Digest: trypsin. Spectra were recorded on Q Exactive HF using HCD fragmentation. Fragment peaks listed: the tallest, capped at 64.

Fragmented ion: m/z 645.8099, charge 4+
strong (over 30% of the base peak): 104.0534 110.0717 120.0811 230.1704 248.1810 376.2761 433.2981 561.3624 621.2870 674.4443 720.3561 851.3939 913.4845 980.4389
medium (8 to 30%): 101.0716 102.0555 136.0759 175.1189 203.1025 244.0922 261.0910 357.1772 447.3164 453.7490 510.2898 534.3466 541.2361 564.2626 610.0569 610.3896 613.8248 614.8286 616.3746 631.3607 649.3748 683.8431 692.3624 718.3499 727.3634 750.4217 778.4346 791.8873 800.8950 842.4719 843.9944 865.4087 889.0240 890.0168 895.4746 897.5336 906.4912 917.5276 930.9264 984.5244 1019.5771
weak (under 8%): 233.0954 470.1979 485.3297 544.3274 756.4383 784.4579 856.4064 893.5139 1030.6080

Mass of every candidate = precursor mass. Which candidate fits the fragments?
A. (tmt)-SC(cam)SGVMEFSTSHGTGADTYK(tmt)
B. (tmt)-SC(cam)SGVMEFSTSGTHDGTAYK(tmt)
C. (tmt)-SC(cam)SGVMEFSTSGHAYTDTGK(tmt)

It is C, (tmt)-SC(cam)SGVMEFSTSGHAYTDTGK(tmt).

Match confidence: firm
Fragment matches: y1 376.2761; y2 433.2981; y3 534.3466; y4 649.3748; y5 750.4217; y6 913.4845; y7 984.5244; y11²⁺ 683.8431; y12²⁺ 727.3634; y13²⁺ 800.8950; y14²⁺ 865.4087; y15²⁺ 930.9264; b3 564.2626; b4 621.2870; b5 720.3561; b6 851.3939; b7 980.4389; y4-H2O 631.3607; y6-H2O 895.4746; y12-H2O²⁺ 718.3499; y13-H2O²⁺ 791.8873; y14-H2O²⁺ 856.4064; a5 692.3624; int(ME-CO) 233.0954; int(ME) 261.0910; immonium E 102.0555; immonium M 104.0534; immonium H 110.0717; immonium F 120.0811; immonium Y 136.0759; intact tag 230.1704